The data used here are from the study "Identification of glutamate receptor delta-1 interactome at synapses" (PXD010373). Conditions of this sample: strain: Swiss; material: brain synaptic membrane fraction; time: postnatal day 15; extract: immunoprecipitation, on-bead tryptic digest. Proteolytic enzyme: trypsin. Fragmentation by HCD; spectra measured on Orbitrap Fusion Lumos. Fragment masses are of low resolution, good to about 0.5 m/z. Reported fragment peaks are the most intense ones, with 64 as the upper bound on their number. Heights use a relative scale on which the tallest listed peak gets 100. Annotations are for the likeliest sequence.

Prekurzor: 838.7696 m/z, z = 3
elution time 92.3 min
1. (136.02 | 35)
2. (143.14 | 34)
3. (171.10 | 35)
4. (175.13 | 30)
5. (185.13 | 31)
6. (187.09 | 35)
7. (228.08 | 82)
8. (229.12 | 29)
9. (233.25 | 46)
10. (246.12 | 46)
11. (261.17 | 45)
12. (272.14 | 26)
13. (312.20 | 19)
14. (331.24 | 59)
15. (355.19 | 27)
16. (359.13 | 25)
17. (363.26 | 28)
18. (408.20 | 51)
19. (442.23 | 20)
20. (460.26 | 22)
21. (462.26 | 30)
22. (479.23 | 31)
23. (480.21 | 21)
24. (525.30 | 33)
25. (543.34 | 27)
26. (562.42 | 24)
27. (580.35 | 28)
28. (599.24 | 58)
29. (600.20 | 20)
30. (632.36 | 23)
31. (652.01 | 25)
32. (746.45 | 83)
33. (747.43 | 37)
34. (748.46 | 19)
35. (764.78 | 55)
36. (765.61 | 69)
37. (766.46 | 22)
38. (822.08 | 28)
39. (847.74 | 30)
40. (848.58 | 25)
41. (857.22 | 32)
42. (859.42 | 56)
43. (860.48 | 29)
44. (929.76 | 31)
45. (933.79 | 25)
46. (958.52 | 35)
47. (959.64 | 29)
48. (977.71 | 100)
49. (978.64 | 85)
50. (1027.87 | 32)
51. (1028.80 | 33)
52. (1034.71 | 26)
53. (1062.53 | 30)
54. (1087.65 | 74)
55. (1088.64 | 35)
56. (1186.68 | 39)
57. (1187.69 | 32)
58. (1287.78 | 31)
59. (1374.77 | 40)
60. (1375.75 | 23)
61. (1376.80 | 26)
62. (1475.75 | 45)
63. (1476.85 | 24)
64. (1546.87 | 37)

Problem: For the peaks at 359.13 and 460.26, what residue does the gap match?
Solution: With a residue mass of 101.05, threonine (T) matches the gap of 101.13.

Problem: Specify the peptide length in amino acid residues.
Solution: 23 amino acid residues.

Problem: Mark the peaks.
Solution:
mz,ion
136.02,imm Y
171.10,b(2)-H2O
175.13,y(1)
228.08,b(3)-H2O
246.12,b(3)
359.13,b(4)
363.26,y(3)
442.23,b(5)-H2O
460.26,b(5)
462.26,y(4)
543.34,b(6)-H2O
599.24,y(5)
600.20,y(5) 13C
652.01,y(17)+++
746.45,y(6)
747.43,y(6) 13C
847.74,y(15)++
859.42,y(7)
860.48,y(7) 13C
958.52,y(8)
977.71,y(17)++
1027.87,y(18)++
1087.65,y(9)
1088.64,y(9) 13C
1186.68,y(10)
1187.69,y(10) 13C
1287.78,y(11)
1374.77,y(12)
1375.75,y(12) 13C
1475.75,y(13)
1476.85,y(13) 13C
1546.87,y(14)

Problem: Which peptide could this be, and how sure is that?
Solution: STGLTTPYFATSTVEVIFHVSTR
Est. probability: 99%
Could also be: nothing close

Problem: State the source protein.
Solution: Ral GTPase-activating protein subunit alpha-1 (Ralgapa1, Q6GYP7), residues 1862 to 1884.